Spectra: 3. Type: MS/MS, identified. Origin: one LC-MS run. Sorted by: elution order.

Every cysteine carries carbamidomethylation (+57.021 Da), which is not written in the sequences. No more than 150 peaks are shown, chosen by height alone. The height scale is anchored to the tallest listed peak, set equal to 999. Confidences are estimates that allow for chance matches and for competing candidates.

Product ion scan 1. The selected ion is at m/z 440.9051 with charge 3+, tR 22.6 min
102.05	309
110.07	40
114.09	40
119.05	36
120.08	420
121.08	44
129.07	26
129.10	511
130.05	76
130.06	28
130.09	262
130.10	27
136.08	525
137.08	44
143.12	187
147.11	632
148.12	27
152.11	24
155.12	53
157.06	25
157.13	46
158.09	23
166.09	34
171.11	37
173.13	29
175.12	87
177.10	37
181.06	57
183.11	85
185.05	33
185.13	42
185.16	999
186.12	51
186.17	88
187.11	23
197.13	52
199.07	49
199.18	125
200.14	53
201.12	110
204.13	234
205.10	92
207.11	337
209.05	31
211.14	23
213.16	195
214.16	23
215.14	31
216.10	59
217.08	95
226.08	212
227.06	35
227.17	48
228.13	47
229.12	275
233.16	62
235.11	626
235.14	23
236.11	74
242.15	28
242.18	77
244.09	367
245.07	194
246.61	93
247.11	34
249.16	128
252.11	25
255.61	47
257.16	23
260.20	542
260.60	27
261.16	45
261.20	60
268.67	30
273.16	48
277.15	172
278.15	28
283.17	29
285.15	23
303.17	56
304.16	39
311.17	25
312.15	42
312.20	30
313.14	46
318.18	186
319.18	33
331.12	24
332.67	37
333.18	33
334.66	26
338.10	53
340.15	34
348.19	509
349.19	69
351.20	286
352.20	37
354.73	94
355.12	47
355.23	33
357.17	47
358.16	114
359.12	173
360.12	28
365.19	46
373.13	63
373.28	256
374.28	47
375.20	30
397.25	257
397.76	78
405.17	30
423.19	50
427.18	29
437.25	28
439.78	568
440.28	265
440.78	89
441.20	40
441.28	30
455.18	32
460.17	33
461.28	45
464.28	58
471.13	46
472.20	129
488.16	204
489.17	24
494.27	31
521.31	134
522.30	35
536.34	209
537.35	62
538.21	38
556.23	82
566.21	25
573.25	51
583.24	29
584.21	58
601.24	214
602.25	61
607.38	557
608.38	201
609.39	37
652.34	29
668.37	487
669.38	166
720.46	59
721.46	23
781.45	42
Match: IDENEIAYLLK, 99%
Fragment annotation: 147.11 y1; 260.20 y2; 373.28 y3; 536.34 y4; 268.67 y4 2+; 607.38 y5; 720.46 y6; 229.12 b2; 358.16 b3; 472.20 b4; 601.24 b5; 129.10 y1-H2O; 130.09 y1-NH3; 242.18 y2-H2O; 340.15 b3-H2O; 455.18 b4-NH3; 583.24 b5-H2O; 584.21 b5-NH3; 201.12 a2; 573.25 a5; 348.19 int(IAY); 355.12 int(ENE-H2O); 357.17 int(NEI); 359.12 int(DEN); 373.13 int(ENE); 461.28 int(IAYL); 488.16 int(DENE); 102.05 Imm-E; 136.08 Imm-Y; 137.08 Imm-Y iso1; 148.12 y1 iso1; 261.20 y2 iso1; 349.19 int(IAY) iso1; 360.12 int(DEN) iso1; 374.28 y3 iso1; 489.17 int(DENE) iso1; 537.35 y4 iso1; 602.25 b5 iso1; 608.38 y5 iso1; 609.39 y5 iso2; 721.46 y6 iso1

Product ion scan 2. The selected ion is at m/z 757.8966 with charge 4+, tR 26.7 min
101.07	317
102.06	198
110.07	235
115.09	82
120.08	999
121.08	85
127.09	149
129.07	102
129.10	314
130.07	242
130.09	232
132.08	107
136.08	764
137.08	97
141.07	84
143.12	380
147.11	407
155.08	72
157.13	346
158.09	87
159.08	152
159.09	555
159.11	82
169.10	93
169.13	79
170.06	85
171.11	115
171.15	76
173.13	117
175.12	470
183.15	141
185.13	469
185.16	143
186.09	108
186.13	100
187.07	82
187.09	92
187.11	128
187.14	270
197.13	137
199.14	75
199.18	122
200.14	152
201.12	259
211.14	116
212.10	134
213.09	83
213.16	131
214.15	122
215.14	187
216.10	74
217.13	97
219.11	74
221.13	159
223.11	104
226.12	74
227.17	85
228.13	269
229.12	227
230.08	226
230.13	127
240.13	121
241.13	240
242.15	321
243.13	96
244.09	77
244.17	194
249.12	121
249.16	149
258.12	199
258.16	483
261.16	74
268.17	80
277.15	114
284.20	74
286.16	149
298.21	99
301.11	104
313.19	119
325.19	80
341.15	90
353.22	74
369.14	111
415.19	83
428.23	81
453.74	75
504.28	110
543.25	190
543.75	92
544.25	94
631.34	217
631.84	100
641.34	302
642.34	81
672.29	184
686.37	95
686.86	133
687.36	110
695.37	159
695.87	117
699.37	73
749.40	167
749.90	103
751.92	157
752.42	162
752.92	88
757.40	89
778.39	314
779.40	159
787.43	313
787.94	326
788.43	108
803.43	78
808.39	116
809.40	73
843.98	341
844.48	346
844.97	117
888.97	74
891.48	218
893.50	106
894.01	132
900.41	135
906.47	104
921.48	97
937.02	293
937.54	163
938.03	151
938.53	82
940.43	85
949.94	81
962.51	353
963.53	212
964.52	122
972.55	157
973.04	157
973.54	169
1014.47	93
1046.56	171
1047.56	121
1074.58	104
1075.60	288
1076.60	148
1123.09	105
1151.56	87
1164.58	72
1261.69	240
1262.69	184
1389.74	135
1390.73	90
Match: WVEEGAIDNAASVIALQWLALHHESLR, 99%
Fragment annotation: 175.12 y1; 504.28 y4; 641.34 y5; 778.39 y6; 891.48 y7; 962.51 y8; 1075.60 y9; 1261.69 y10; 631.34 y10 2+; 1389.74 y11; 695.37 y11 2+; 751.92 y12 2+; 787.43 y13 2+; 843.98 y14 2+; 893.50 y15 2+; 937.02 y16 2+; 972.55 y17 2+; 286.16 b2; 415.19 b3; 544.25 b4; 672.29 b6; 900.41 b8; 1014.47 b9; 158.09 y1-NH3; 686.37 y11-H2O 2+; 686.86 y11-NH3 2+; 963.53 y17-H2O 2+; 258.16 a2; 242.15 int(GAI); 284.20 int(VIA); 298.21 int(IAL); 301.11 int(DNA); 313.19 int(ALQ); 428.23 int(LQW); 101.07 Imm-Q; 102.06 Imm-E; 110.07 Imm-H; 159.09 Imm-W; 631.84 y10 2+ iso1; 642.34 y5 iso1; 687.36 y11-NH3 2+ iso1; 695.87 y11 2+ iso1; 752.42 y12 2+ iso1; 752.92 y12 2+ iso2; 779.40 y6 iso1; 787.94 y13 2+ iso1; 788.43 y13 2+ iso2; 844.48 y14 2+ iso1; 894.01 y15 2+ iso1; 973.04 y17 2+ iso1; 973.54 y17 2+ iso2; 1076.60 y9 iso1; 1262.69 y10 iso1

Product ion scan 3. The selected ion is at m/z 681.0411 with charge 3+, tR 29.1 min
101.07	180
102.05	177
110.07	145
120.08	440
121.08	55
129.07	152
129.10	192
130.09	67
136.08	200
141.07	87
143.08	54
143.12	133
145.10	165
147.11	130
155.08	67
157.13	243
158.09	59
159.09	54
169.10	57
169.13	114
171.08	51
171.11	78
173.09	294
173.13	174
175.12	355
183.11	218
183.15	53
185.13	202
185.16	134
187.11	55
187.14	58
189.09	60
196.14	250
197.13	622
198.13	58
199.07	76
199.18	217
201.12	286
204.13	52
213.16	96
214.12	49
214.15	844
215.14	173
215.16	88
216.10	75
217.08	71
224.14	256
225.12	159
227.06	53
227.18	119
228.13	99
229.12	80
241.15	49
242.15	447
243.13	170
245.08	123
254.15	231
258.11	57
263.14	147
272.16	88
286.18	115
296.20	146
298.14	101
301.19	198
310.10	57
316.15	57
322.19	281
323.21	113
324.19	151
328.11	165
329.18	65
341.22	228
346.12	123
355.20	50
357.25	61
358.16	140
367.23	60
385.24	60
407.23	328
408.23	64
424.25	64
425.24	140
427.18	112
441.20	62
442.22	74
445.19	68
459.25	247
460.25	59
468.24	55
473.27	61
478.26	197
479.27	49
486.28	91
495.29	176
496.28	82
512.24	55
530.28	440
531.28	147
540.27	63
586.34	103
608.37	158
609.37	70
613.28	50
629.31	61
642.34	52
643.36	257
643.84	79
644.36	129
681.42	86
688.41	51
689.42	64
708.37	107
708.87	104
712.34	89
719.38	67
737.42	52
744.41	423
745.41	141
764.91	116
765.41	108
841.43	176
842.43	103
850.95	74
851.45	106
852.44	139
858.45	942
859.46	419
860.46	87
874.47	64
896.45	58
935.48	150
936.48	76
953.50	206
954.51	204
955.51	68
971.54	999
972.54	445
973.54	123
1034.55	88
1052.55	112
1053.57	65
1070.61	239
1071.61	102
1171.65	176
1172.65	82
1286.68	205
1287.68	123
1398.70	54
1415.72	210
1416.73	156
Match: QLVTAIEDTVINTLAHFR, 99%
Fragment annotation: 175.12 y1; 322.19 y2; 459.25 y3; 530.28 y4; 643.36 y5; 744.41 y6; 858.45 y7; 971.54 y8; 486.28 y8 2+; 1070.61 y9; 1171.65 y10; 1286.68 y11; 643.84 y11 2+; 1415.72 y12; 708.37 y12 2+; 764.91 y13 2+; 850.95 y15 2+; 242.15 b2; 341.22 b3; 158.09 y1-NH3; 442.22 y3-NH3; 841.43 y7-NH3; 1398.70 y12-NH3; 224.14 b2-H2O; 225.12 b2-NH3; 323.21 b3-H2O; 324.19 b3-NH3; 424.25 b4-H2O; 425.24 b4-NH3; 495.29 b5-H2O; 608.37 b6-H2O; 737.42 b7-H2O; 852.44 b8-H2O; 1052.55 b10-H2O; 851.45 b16-H2O 2+; 101.07 a1; 214.15 a2; 145.10 int(TA-CO); 155.08 int(TA-H2O); 157.13 int(AI-CO); 173.09 int(TA); 173.13 int(VT-CO); 183.11 int(VT-H2O); 185.13 int(AI); 185.16 int(LV-CO); 187.14 int(TL-CO); 189.09 int(DT-CO); 197.13 int(TL-H2O); 199.07 int(DT-H2O); 201.12 int(VT); 213.16 int(LV); 215.14 int(TL); 216.10 int(NT); 217.08 int(DT); 227.06 int(ED-H2O); 228.13 int(IN); 243.13 int(IE); 245.08 int(ED); 254.15 int(VTA-H2O); 272.16 int(VTA); 286.18 int(TAI); 298.14 int(DTV-H2O); 316.15 int(DTV); 328.11 int(EDT-H2O); 329.18 int(INT); 346.12 int(EDT); 358.16 int(IED); 385.24 int(LVTA); 445.19 int(EDTV); 102.05 Imm-E; 110.07 Imm-H; 120.08 Imm-F; 121.08 Imm-F iso1; 198.13 int(TL-H2O) iso1; 215.16 a2 iso1; 531.28 y4 iso1; 644.36 y5 iso1; 708.87 y12 2+ iso1; 745.41 y6 iso1; 765.41 y13 2+ iso1; 842.43 y7-NH3 iso1; 859.46 y7 iso1; 860.46 y7 iso2; 972.54 y8 iso1; 973.54 y8 iso2; 1071.61 y9 iso1; 1172.65 y10 iso1; 1287.68 y11 iso1; 1416.73 y12 iso1

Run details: Proteolysis: trypsin. Tandem mass spectra were obtained on Q Exactive HF by means of HCD fragmentation.